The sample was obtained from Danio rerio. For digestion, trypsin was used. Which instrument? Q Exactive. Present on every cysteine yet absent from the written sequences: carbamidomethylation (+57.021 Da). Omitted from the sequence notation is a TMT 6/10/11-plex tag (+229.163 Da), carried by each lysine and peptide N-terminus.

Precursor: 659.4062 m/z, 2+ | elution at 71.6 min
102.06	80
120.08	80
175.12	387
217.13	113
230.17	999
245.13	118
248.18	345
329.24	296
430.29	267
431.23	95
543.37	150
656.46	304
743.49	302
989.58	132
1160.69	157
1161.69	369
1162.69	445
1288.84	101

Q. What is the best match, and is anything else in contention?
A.
1) VTLISPFVGR (0.99)

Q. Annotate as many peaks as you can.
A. imm(F) at 120.08; y1 at 175.12; internal-PF-28 at 217.13; tag ion at 230.17; internal-PF at 245.13; b1 at 329.24; b2 at 430.29; internal-SPFV at 431.23; b3 at 543.37; b4 at 656.46; b5 at 743.49; y9 at 989.58

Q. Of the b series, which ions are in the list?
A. b1, b2, b3, b4 and b5.